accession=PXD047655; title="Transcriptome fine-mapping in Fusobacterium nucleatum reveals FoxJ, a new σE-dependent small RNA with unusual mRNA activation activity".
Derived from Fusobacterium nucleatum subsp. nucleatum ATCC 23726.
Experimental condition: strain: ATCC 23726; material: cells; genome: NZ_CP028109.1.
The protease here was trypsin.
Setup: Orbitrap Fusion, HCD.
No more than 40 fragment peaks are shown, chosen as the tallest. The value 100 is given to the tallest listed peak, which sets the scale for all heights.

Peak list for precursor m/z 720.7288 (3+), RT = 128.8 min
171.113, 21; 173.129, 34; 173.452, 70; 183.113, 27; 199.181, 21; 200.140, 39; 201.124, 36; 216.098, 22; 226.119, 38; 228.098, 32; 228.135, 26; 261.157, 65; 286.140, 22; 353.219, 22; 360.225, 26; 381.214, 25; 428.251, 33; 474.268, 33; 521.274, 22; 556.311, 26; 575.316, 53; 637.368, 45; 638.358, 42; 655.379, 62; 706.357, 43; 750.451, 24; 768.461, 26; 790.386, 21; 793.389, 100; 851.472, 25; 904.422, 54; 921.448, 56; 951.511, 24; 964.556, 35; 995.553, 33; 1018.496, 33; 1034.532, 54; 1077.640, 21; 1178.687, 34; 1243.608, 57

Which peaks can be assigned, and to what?
793.389 = y7, 261.157 = y2, 655.379 = b7, 921.448 = y8, 904.422 = y8-NH3, 1034.532 = y9, 575.316 = y5, 637.368 = b7-H2O, 706.357 = y6, 638.358 = b7-NH3, 200.140 = a2, 201.124 = internal LS, 173.129 = internal LS-CO, 474.268 = y4, 995.553 = b11-H2O, 183.113 = internal LS-H2O, 768.461 = b8, 228.135 = b2, 556.311 = b6, 360.225 = y3, 381.214 = b4-NH3, 750.451 = b8-H2O, 216.098 = internal QS, 171.113 = internal GL

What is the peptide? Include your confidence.
QVGLSAVISGTLLQSMTNVNK
Confidence: 0.99

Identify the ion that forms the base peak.
Peak at m/z 793.389, assigned y7: the last 7 residues (SMTNVNK), charge 1+.

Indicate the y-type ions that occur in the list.
y2, y3, y4, y5, y6, y7, y8 and y9.

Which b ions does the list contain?
b2, b6, b7 and b8.

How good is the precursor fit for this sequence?
Referenced to the computed m/z of 720.7279, the error is +1.2 ppm.